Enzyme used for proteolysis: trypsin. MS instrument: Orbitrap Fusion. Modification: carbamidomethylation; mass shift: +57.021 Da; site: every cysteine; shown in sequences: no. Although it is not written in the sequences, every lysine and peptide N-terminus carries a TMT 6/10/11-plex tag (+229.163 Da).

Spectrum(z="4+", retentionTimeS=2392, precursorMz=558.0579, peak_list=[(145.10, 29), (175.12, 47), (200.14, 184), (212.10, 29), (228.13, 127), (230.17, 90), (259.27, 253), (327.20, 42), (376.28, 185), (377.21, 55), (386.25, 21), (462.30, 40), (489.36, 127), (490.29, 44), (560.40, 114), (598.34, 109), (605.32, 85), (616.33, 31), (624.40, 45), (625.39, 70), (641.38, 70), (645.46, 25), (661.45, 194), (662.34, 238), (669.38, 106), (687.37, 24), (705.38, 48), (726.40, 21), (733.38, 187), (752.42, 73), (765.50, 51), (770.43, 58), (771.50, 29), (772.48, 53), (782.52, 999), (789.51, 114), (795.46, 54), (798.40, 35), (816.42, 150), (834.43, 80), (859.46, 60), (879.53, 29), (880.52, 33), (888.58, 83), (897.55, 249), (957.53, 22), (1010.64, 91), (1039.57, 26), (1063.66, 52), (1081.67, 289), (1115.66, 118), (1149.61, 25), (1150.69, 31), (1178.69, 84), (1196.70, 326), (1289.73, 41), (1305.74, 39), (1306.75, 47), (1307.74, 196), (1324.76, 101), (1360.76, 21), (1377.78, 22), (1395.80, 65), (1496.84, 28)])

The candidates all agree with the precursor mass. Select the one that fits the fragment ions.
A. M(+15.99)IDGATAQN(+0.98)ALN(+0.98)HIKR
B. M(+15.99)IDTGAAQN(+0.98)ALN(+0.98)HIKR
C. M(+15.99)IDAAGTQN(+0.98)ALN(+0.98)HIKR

A
Tally of matched b and y ions: 16 for A, 13 for B and 11 for C.

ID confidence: highly likely
Annotated peaks: y4 at 782.52 | y8 at 1196.70 | y7 at 1081.67 | y5 at 897.55 | b4 at 662.34 | y9-NH3 at 1307.74 | b5 at 733.38 | b6-H2O at 816.42 | b4-CH4SO at 598.34 | b5-CH4SO at 669.38 | y9 at 1324.76 | y6 at 1010.64 | whole tag at 230.17 | b3 at 605.32 | b6 at 834.43 | y10 at 1395.80 | b6-CH4SO at 770.43 | b1 at 377.21 | y4-NH3 at 765.50 | a5 at 705.38 | y1 at 175.12 | b2 at 490.29 | a2 at 462.30 | y5-NH3 at 880.52 | y11 at 1496.84 | y3 at 645.46